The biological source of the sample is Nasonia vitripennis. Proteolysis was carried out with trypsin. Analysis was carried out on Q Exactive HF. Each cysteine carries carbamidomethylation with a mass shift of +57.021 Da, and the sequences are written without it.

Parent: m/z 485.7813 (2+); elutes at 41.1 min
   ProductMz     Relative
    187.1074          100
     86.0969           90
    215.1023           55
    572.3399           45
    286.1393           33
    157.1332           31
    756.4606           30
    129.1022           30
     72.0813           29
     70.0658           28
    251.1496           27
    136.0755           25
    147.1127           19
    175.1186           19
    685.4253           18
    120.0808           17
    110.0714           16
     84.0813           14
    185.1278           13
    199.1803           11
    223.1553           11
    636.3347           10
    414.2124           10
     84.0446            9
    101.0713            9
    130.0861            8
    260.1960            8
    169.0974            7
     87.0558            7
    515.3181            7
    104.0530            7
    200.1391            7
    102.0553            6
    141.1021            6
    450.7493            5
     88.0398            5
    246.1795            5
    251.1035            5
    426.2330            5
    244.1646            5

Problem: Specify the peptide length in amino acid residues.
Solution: A total of 10 residues.

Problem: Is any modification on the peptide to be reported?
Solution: No, there is none to report.

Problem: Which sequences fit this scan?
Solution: DVAIGPTAVK
Confidence: 0.99

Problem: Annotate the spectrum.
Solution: 70.0658 Imm-P, 72.0813 Imm-V, 84.0813 Imm-K-NH3, 86.0969 Imm-L/I, 88.0398 a1, 129.1022 y1-H2O, 130.0861 y1-NH3, 147.1127 y1, 157.1332 int. AI-CO, 185.1278 int. AI, 187.1074 a2, 215.1023 b2, 246.1795 y2, 286.1393 b3, 515.3181 y5, 572.3399 y6, 636.3347 b7-H2O, 685.4253 y7, 756.4606 y8